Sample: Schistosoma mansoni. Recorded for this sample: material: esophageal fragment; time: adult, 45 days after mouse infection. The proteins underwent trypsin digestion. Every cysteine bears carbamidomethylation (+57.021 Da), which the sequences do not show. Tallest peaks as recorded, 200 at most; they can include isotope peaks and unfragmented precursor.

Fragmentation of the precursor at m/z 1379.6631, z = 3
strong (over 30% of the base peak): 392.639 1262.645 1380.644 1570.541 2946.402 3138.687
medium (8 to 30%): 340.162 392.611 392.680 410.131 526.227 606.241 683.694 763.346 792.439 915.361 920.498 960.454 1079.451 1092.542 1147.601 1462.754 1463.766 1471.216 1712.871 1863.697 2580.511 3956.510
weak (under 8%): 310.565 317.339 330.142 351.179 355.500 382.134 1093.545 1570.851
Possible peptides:
1. SGNADVYENQIPGGQYTNLQFQSYSLGLGDQFENVKR	0.60
Annotated peaks: b4 at 330.142, internal-PGGQ at 340.162, b6-H2O at 526.227, y6 at 792.439, y7 at 920.498, y9 at 1092.542, y9 isotope at 1093.545, y11 at 1262.645, y13 at 1462.754, y13 isotope at 1463.766, y15 at 1712.871, y26 at 2946.402